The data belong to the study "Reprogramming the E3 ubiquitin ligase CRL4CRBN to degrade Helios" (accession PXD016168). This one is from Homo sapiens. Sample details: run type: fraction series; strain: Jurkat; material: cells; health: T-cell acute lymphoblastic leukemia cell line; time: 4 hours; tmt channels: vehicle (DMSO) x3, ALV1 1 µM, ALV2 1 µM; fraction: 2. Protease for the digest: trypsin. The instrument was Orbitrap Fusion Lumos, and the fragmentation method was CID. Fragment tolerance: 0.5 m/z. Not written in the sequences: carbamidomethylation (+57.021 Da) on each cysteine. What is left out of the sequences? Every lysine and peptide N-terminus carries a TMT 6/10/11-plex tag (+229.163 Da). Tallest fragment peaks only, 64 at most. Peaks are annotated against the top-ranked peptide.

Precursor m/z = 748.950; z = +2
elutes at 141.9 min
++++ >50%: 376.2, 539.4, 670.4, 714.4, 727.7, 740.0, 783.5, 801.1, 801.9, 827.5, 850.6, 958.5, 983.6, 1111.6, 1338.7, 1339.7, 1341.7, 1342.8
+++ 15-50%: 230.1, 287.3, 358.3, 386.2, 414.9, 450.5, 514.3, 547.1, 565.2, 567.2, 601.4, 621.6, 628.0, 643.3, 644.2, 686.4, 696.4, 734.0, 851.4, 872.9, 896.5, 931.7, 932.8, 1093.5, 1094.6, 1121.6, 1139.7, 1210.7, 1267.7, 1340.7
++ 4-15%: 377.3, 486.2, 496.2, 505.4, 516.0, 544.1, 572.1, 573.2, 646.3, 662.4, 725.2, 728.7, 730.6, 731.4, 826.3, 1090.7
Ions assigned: 376.2 is y1+ +K, 539.4 is y2+ +Y, 670.4 is y3+ +M, 783.5 is y4+ +L, 896.5 is y5+ +L, 983.6 is y6+ +S, 1111.6 is y7+ +Q, 1210.7 is y8+ +V, 287.3 is b1+ +G, 386.2 is b2+ +V, 514.3 is b3+ +Q, 601.4 is b4+ +S, 714.4 is b5+ +L, 827.5 is b6+ +L, 958.5 is b7+ +M, 1121.6 is b8+ +Y, 496.2 is b3-H2O+, 696.4 is b5-H2O+, 686.4 is a5+, 358.3 is a2+ or y1-H2O+, 1093.5 is y7-H2O+ or a8+, 740.0 is precursor-H2O++, 377.3 is y1+ 13C
Proposed sequence: GVQSLLMYK
Certainty: firm
Calculated monoisotopic mass: 1495.8838 Da
Matched intensity: 49%
Bonds covered: 8 of 8
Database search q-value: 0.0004
Protein's organism: Homo sapiens
Residues whose order the peaks leave open: none